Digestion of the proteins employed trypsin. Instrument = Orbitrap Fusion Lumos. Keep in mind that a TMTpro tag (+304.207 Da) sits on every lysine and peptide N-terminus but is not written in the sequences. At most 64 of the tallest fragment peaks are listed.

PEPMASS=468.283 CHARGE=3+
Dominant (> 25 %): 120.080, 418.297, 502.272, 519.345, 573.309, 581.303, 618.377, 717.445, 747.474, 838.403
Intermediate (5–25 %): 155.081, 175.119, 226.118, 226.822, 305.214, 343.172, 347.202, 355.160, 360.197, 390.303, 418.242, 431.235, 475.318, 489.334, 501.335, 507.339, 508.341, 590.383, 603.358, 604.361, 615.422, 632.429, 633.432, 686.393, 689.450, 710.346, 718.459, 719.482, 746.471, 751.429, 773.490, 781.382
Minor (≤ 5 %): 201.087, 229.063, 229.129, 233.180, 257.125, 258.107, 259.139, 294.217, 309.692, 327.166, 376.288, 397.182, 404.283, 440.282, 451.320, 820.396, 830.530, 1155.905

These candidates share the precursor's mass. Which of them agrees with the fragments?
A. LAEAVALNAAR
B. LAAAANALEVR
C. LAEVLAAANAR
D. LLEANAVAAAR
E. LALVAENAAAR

LAEVLAAANAR (C). A count of matched b and y ions gives 5 for A, 3 for B, 11 for C, 2 for D and 4 for E.

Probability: 0.99
Matched peaks: 175.119 = y1; 360.197 = y3; 431.235 = y4; 502.272 = y5; 573.309 = y6; 686.393 = y7; 418.297 = b1; 489.334 = b2; 618.377 = b3; 717.445 = b4; 830.530 = b5; 229.129 = y2-NH3; 343.172 = y3-NH3; 390.303 = a1; 590.383 = a3; 689.450 = a4; 201.087 = AE internal; 257.125 = AAN internal; 305.214 = tag ion